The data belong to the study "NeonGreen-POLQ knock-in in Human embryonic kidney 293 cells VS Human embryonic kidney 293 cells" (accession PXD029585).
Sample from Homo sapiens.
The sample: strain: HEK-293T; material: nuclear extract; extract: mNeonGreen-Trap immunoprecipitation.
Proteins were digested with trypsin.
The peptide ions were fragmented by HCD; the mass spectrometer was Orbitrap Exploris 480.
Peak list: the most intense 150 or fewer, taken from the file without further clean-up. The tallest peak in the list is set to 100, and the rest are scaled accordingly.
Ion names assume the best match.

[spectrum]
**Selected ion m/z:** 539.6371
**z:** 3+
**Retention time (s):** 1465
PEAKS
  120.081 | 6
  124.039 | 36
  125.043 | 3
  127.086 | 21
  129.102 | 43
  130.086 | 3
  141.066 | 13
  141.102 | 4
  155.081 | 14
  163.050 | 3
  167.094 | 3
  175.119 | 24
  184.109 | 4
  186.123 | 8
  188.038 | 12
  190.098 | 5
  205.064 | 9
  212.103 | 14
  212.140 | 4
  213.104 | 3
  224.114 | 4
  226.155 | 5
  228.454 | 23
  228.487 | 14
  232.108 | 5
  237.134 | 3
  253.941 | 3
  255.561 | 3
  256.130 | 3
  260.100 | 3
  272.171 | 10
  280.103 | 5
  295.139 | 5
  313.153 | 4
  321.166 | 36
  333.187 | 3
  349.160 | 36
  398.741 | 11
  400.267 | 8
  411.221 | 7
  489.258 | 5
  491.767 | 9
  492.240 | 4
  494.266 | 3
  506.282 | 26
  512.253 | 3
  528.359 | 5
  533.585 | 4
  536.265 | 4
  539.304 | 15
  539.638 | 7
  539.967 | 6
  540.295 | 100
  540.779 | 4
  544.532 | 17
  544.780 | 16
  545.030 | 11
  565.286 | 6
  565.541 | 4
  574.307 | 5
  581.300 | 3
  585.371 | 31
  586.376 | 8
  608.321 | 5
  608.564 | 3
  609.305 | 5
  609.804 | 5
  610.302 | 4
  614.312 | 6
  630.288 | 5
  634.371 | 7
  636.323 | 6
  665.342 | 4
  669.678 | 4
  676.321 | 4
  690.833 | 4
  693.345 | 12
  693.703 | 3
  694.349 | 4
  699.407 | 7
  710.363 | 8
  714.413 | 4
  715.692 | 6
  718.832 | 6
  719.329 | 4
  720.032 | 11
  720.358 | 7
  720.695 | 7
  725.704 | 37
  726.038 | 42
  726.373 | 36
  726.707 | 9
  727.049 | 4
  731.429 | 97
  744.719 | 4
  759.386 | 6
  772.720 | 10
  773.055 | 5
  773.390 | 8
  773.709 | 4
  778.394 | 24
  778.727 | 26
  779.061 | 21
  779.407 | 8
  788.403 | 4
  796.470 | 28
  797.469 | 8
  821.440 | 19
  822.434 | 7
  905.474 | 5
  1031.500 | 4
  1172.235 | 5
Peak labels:
ion	m/z
y1	175.119
y5	585.371
y7	796.470
y7++	398.741
b5	565.286
b6	636.323
b7	693.345
b8	821.440
b8++	411.221
b7-NH3	676.321
precursor+++	539.638
y5 iso1	586.376
b7 iso1	694.349
y7 iso1	797.469
First choice: HRDGVAGKPNPLLSR
Posterior probability: 99%
Mods: none; Monoisotopic mass: 1615.8907 Da; Mass error: -0.7 ppm; Matched intensity: 14%; Cleavages seen: 6 of 14; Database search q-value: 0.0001; Organism: Homo sapiens; Order not fixed by the main ion series: H1-V5, P9-N10, P11-S14